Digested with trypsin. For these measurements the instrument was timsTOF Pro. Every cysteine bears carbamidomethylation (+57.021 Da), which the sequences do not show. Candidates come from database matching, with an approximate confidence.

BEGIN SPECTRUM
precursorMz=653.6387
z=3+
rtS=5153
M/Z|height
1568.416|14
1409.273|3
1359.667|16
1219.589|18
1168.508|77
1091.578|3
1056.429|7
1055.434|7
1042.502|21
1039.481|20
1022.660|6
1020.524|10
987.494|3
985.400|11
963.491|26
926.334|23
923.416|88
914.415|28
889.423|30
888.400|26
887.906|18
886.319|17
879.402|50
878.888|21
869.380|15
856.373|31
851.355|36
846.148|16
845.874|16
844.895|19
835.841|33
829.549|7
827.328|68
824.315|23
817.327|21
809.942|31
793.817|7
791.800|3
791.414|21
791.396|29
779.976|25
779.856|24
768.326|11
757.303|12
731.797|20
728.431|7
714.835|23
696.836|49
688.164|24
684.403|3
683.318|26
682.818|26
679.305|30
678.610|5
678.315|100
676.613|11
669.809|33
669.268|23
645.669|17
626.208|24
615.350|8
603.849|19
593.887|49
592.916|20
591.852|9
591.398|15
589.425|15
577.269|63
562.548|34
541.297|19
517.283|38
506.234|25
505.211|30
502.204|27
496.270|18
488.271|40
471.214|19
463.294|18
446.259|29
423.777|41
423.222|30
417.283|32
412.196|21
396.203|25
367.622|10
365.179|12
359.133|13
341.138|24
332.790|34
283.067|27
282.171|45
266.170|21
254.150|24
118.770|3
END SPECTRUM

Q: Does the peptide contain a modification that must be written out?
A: None to report.

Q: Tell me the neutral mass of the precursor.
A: The expression (m/z − 1.00728) × 3 evaluates to 1957.894 Da.

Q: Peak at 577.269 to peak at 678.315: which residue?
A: They sit 101.046 apart, and that matches threonine (T) (residue mass 101.048).

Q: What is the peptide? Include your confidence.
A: IASEMAHEAVELTAAEMR, 99%

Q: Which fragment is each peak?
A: 678.315: y6 | 923.416: y17(2+) | 1168.508: b11 | 577.269: y5 | 879.402: y16-17(2+) | 851.355: b8-18 | 669.809: y12-18(2+) | 914.415: y17-18(2+) | 683.318: b13-18(2+) M+1 | 682.818: b13-18(2+) | 888.400: y16(2+) M+1 | 396.203: y7(2+) | 506.234: y4 | 779.856: y14(2+) | 254.150: b3-18 | 791.414: y7 | 878.888: y16-18(2+) | 1039.481: b10 | 887.906: y16(2+) | 1219.589: y11 | 869.380: b8

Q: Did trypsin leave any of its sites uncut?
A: Zero missed sites.

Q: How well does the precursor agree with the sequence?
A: Calculated m/z 653.6485 implies an error of -15.0 ppm.

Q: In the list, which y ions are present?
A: y4, y5, y6, y7, y11, y14, y16 and y17.

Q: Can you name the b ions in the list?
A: b8, b10 and b11.